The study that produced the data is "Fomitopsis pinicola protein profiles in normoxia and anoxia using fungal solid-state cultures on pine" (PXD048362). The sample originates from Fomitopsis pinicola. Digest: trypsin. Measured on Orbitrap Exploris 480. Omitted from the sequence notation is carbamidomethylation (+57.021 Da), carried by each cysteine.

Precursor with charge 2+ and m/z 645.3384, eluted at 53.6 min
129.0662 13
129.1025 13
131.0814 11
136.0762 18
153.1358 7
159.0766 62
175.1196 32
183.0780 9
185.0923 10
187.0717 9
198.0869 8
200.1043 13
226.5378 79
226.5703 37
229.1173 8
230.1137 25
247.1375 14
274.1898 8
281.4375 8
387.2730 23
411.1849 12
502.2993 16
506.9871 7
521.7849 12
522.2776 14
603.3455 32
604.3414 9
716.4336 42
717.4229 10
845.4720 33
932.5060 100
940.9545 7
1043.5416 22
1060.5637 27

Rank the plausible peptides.
TGAQSELTDLVR, secure, 99%

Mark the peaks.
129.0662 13 GA internal
129.1025 13 ?
131.0814 11 a2
136.0762 18 ?
153.1358 7 ?
159.0766 62 b2
175.1196 32 y1
183.0780 9 ?
185.0923 10 ?
187.0717 9 ?
198.0869 8 ?
200.1043 13 AQ internal
226.5378 79 ?
226.5703 37 ?
229.1173 8 DL internal
230.1137 25 b3
247.1375 14 ?
274.1898 8 y2
281.4375 8 ?
387.2730 23 y3
411.1849 12 ?
502.2993 16 y4
506.9871 7 ?
521.7849 12 y9-H2O²⁺
522.2776 14 y9-NH3²⁺
603.3455 32 y5
604.3414 9 ?
716.4336 42 y6
717.4229 10 ?
845.4720 33 y7
932.5060 100 y8
940.9545 7 ?
1043.5416 22 y9-NH3
1060.5637 27 y9